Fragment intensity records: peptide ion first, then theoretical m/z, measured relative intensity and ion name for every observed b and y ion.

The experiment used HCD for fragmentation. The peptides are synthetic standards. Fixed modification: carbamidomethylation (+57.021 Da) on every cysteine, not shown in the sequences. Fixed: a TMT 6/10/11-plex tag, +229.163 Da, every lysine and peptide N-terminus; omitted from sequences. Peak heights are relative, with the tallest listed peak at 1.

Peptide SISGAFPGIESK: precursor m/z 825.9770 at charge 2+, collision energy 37
317.202(0.710) <b1>
376.276(0.340) <y1>
430.286(0.380) <b2>
463.308(0.600) <y2>
503.792(0.020) <y7++>
517.318(0.270) <b3>
574.340(0.420) <b4>
592.350(0.310) <y3>
645.377(0.900) <b5>
705.434(0.090) <y4>
762.456(0.120) <y5>
792.445(0.630) <b6>
859.509(1.000) <y6>
889.498(0.020) <b7>
946.520(0.110) <b8>
1006.577(0.170) <y7>
1059.604(0.070) <b9>
1077.614(0.040) <y8>
1134.636(0.090) <y9>
1188.646(0.060) <b10>
1221.668(0.140) <y10>
1275.678(0.020) <b11>
1334.752(0.050) <y11>

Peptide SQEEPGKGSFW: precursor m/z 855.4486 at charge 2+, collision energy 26
205.097(0.010) <y1>
317.202(0.160) <b1>
352.166(0.020) <y2>
427.242(0.010) <y5++>
445.261(0.140) <b2>
504.279(0.030) <y7++>
574.303(0.340) <b3>
607.843(0.380) <b7++>
636.353(0.180) <b8++>
679.869(0.440) <b9++>
703.346(0.910) <b4>
753.404(0.900) <b10++>
800.399(0.030) <b5>
853.477(0.060) <y5>
857.420(0.060) <b6>
910.498(0.060) <y6>
1007.551(1.000) <y7>
1136.594(0.230) <y8>
1214.678(0.020) <b7>
1265.636(0.120) <y9>
1393.695(0.090) <y10>

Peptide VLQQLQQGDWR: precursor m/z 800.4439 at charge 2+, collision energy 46
175.119(0.480) <y1>
329.239(0.490) <b1>
361.198(1.000) <y2>
442.323(0.300) <b2>
533.247(0.020) <y4>
570.381(0.310) <b3>
661.305(0.020) <y5>
698.440(0.200) <b4>
789.364(0.010) <y6>
811.524(0.050) <b5>
902.448(0.020) <y7>
939.582(0.020) <b6>
1030.506(0.010) <y8>
1158.565(0.010) <y9>
1271.649(0.020) <y10>

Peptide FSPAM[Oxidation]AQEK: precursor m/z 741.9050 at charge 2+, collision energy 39
376.276(0.760) <y1>
377.239(1.000) <b1>
464.271(0.940) <b2>
505.318(0.400) <y2>
510.273(0.030) <y7++>
561.323(0.040) <b3>
632.361(0.290) <b4>
633.377(0.340) <y3>
704.414(0.410) <y4>
779.396(0.040) <b5>
850.433(0.020) <b6>
851.449(0.020) <y5>
922.487(0.010) <y6>
978.492(0.030) <b7>
1019.539(0.040) <y7>
1106.571(0.030) <y8>
1107.534(0.030) <b8>

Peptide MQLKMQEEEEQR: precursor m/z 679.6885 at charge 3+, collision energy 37
175.119(0.550) <y1>
303.178(1.000) <y2>
361.211(0.350) <b1>
432.220(0.260) <y3>
480.309(0.460) <b4++>
489.269(0.340) <b2>
545.829(0.300) <b5++>
561.263(0.260) <y4>
602.353(0.170) <b3>
609.859(0.320) <b6++>
674.380(0.500) <b7++>
690.305(0.250) <y5>
718.356(0.160) <y9++>
738.901(0.590) <b8++>
774.898(0.160) <y10++>
803.423(0.610) <b9++>
819.348(0.140) <y6>
838.927(0.280) <y11++>
867.944(0.590) <b10++>
931.973(0.370) <b11++>
947.406(0.150) <y7>
959.611(0.020) <b4>
1078.447(0.260) <y8>
1090.652(0.020) <b5>
1435.705(0.040) <y9>
1548.789(0.030) <y10>

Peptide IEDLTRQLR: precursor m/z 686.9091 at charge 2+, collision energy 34
175.119(0.930) <y1>
288.203(0.440) <y2>
343.254(0.320) <b1>
393.751(0.120) <y6++>
416.262(0.190) <y3>
451.264(0.070) <y7++>
472.297(0.350) <b2>
479.282(0.170) <b6++>
543.311(0.100) <b7++>
587.324(1.000) <b3>
599.853(0.110) <b8++>
700.408(0.250) <b4>
786.494(0.300) <y6>
801.456(0.160) <b5>
957.557(0.100) <b6>
1085.615(0.070) <b7>
1198.699(0.350) <b8>

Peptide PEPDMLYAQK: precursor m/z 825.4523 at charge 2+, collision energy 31
376.276(0.320) <y1>
456.266(0.690) <b2>
504.334(0.200) <y2>
575.371(0.250) <y3>
668.345(0.570) <b4>
738.435(0.190) <y4>
799.386(0.150) <b5>
851.519(0.110) <y5>
912.470(0.220) <b6>
982.559(0.540) <y6>
1075.533(0.240) <b7>
1097.586(0.080) <y7>
1146.570(0.130) <b8>
1194.639(1.000) <y8>
1274.629(0.230) <b9>
1323.682(0.090) <y9>

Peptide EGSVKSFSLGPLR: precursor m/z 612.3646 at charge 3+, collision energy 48
175.119(1.000) <y1>
288.203(0.040) <y2>
359.213(0.290) <b1>
385.256(0.130) <y3>
416.234(0.170) <b2>
442.277(0.260) <y4>
480.300(0.310) <b5++>
503.266(0.500) <b3>
523.816(0.340) <b6++>
555.361(0.120) <y5>
597.350(0.310) <b7++>
602.335(0.220) <b4>
640.866(0.450) <b8++>
642.393(0.130) <y6>
697.408(0.070) <b9++>
725.919(0.140) <b10++>
738.940(0.050) <y12++>
789.462(0.100) <y7>
876.494(0.170) <y8>

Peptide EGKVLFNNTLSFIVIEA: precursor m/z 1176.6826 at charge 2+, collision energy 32
332.182(0.020) <y3>
359.213(0.030) <b1>
680.903(0.070) <b8++>
731.427(0.260) <b9++>
773.492(0.020) <b3>
787.969(0.440) <b10++>
831.485(0.760) <b11++>
891.519(0.100) <y8>
905.019(0.750) <b12++>
961.561(1.000) <b13++>
985.645(0.060) <b5>
1011.095(0.510) <b14++>
1067.637(0.070) <b15++>
1132.159(0.040) <b16++>

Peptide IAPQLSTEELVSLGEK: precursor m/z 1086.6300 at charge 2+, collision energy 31
343.254(0.430) <b1>
376.276(0.260) <y1>
414.291(1.000) <b2>
505.318(0.050) <y2>
562.340(0.330) <y3>
639.403(0.130) <b4>
675.424(0.110) <y4>
752.487(0.200) <b5>
762.456(0.380) <y5>
861.524(0.190) <y6>
879.988(0.190) <y14++>
915.507(0.100) <y15++>
940.567(0.030) <b7>
974.608(0.140) <y7>
1069.609(0.040) <b8>
1103.651(0.110) <y8>
1198.652(0.100) <b9>
1311.736(0.060) <b10>
1333.741(0.040) <y10>
1410.804(0.220) <b11>
1420.773(0.260) <y11>
1533.857(0.050) <y12>
1610.920(0.040) <b13>
1758.969(0.580) <y14>
1796.984(0.100) <b15>
1830.006(0.160) <y15>

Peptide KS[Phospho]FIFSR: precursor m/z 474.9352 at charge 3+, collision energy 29
175.119(0.470) <y1>
262.151(0.090) <y2>
294.218(0.540) <b1++>
377.717(1.000) <b2++>
409.219(0.350) <y3>
451.251(0.230) <b3++>
507.793(0.400) <b4++>
522.303(0.260) <y4>
581.327(0.200) <b5++>
624.843(0.110) <b6++>
669.372(0.490) <y5>